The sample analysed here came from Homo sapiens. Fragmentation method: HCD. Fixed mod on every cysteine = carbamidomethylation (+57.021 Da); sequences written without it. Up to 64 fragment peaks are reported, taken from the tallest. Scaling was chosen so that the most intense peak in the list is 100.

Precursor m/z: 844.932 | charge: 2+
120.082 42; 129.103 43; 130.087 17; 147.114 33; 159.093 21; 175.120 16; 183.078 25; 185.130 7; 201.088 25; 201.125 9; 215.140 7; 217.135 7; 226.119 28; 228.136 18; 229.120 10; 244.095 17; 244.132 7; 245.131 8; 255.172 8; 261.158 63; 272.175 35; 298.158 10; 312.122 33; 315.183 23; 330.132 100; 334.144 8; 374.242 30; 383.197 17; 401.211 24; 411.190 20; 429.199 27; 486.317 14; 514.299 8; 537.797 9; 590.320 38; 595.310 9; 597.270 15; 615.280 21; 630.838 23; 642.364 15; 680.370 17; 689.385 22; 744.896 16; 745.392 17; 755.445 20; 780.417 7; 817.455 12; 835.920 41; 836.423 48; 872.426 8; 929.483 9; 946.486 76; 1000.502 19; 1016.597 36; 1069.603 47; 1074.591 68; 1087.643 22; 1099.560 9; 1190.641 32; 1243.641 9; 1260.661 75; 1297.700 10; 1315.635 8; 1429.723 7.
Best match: EAEVWKEQVSELNK
Estimated confidence: 99%
Intensity explained: 69%; Backbone bonds with an ion: 12 of 13
Identified fragments:
b3 330.132
y8 946.486
y10 1260.661
y9 1074.591
y2 261.158
precursor-NH3 2+ 836.423
y1-H2O 129.103
precursor-H2O 2+ 835.920
y5 590.320
y1 147.114
b3-H2O 312.122
y3 374.242
b4 429.199
b2 201.088
b2-H2O 183.078
y10 2+ 630.838
WK internal 315.183
y6 689.385
b5 615.280
immonium W 159.093
b4-H2O 411.190
QV internal 228.136
y12 2+ isotope 745.392
y11 2+ 680.370
y1-NH3 130.087
y12 2+ 744.896
b5-H2O 597.270
y7 817.455
EV internal 229.120
y10-NH3 1243.641
b9 1099.560
EV-CO internal 201.125
y8-NH3 929.483
y9 2+ 537.797
b7 872.426
b11 1315.635
y13 2+ 780.417
y2-NH3 244.132